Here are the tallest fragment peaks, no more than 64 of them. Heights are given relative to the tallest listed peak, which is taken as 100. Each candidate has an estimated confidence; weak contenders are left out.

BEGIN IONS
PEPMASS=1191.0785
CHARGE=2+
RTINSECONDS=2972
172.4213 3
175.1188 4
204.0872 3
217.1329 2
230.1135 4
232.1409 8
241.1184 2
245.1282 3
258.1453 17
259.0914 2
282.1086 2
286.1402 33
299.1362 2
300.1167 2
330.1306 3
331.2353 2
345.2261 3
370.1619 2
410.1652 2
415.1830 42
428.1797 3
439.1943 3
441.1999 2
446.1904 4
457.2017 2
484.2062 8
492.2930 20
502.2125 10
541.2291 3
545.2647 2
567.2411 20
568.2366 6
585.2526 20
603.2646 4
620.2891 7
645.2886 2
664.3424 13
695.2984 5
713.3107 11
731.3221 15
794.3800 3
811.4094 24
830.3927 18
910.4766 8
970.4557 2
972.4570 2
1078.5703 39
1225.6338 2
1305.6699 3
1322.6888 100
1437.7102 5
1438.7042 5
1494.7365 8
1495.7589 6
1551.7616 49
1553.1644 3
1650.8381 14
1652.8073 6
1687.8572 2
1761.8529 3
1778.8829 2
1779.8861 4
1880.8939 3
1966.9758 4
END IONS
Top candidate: [Carbamidomethyl]-VEESTQVGGDPFPAVFGDFLGR (more likely than not, 75%)
Observed mass: 2380.142 Da
Fragment assignments: 175.1188 [y1]; 217.1329 [internal PF-CO]; 230.1135 [internal TQ]; 232.1409 [y2]; 245.1282 [internal PF]; 258.1453 [a2]; 259.0914 [internal EE]; 286.1402 [b2]; 345.2261 [y3]; 415.1830 [b3]; 446.1904 [internal ESTQ]; 484.2062 [b4-H2O]; 492.2930 [y4]; 502.2125 [b4]; 585.2526 [b5-H2O]; 603.2646 [b5]; 664.3424 [y6]; 713.3107 [b6-H2O]; 731.3221 [b6]; 794.3800 [y7-NH3]; 811.4094 [y7]; 830.3927 [b7]; 910.4766 [y8]; 1078.5703 [y10]; 1225.6338 [y11]; 1305.6699 [y12-NH3]; 1322.6888 [y12]; 1437.7102 [y13]; 1438.7042 [y13 isotope]; 1494.7365 [y14]; 1551.7616 [y15]; 1650.8381 [y16]; 1761.8529 [y17-NH3]; 1778.8829 [y17]; 1779.8861 [y17 isotope]; 1966.9758 [y19]

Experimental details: The biological source of the sample is Sus scrofa domesticus. Experimental condition: material: decellularized heart extracellular matrix hydrogel. The digesting enzyme was trypsin. Instrument: Q Exactive HF, HCD.